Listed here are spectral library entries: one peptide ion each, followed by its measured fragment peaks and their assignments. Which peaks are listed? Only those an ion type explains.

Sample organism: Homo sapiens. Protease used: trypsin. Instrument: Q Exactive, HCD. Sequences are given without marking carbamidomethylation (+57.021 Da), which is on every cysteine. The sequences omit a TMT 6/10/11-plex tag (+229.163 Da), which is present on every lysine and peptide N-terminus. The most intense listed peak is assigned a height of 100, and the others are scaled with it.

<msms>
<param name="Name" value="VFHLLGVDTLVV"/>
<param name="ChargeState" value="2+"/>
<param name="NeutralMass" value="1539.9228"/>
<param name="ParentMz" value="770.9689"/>
<mz>120.081 157.097 217.082 217.155 230.170 301.245 329.239 385.208 448.313 448.782 476.307 498.317 555.830 585.372 597.347 606.352 613.367 698.456 726.451 839.534 896.558 995.626 1110.656 1193.688</mz>
<y>4 4 4 5 12 4 13 6 4 100 32 13 60 13 48 8 93 6 37 17 12 4 6 4</y>
<ion>"imm(F)" "int. GV" "int. DT" "y2" "cleaved tag" "a1" "b1" "int. LGVD" "a2" "b6++" "b2" "b7++" "b8++" "a3" "b9-H2O++" "b9++" "b3" "a4" "b4" "b5" "b6" "b7" "b8" "b9-H2O"</ion>
</msms>
Conf.: 99%

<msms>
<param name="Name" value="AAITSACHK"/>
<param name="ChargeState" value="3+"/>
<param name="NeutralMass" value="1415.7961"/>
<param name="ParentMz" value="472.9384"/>
<mz>133.043 230.170 257.171 273.212 301.207 328.673 337.185 344.250 372.244 376.275 457.333 485.328 513.334 568.365 586.376 645.413 655.397 673.412 716.448 726.437 744.451</mz>
<y>13 83 46 9 22 8 11 9 72 100 8 48 43 18 32 3 23 25 5 7 10</y>
<ion>"imm(C(cam))" "cleaved tag" "y2++" "a1" "b1" "y3-NH3++" "y3++" "a2" "b2" "y1" "a3" "b3" "y2" "b4-H2O" "b4" "a5" "b5-H2O" "b5" "a6" "b6-H2O" "b6"</ion>
</msms>
Conf.: 99%